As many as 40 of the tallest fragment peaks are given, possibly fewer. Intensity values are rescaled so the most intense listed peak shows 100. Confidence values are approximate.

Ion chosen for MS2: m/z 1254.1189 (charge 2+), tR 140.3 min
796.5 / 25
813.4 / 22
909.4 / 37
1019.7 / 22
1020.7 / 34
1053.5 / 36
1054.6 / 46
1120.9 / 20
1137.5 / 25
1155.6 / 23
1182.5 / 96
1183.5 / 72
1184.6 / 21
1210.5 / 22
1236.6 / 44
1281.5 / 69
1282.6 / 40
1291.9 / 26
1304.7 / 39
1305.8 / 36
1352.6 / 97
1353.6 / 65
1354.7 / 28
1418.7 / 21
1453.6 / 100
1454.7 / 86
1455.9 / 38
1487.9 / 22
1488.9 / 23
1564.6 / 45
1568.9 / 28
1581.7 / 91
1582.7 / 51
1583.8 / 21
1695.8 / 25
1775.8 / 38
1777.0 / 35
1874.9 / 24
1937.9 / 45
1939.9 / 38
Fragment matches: y9 1053.5; y10 1182.5; y11 1281.5; y12 1352.6; y13 1453.6; y14 1581.7; y17 1937.9; b7 813.4; b9 1054.6; b10 1155.6; b8-NH3 909.4; b10-H2O 1137.5; y10 M+1 1183.5; y11 M+1 1282.6; y12 M+1 1353.6; y14 M+1 1582.7
Peptide: NQVDINEIQTAVENQLM[Oxidation]SGPYK
Match confidence: 0.90
PTMs: oxidation on M17; Monoisotopic mass: 2506.2010 Da; Backbone bonds with an ion: 8 of 21; Source protein: Anaerobic ribonucleoside-triphosphate reductase (nrdD, P28903); Protein's organism: Escherichia coli; Precursor neutral mass: 2506.223 Da; Order not fixed by the main ion series: N1-I5, N6-E7, N14-K22

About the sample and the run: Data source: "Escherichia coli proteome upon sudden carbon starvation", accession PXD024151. The material is from Escherichia coli. Recorded for this sample: material: cells. Peptides were generated by digestion with trypsin. Precursors were fragmented using CID; instrument: LTQ Orbitrap Elite. Fragment m/z values are accurate only to about 0.5.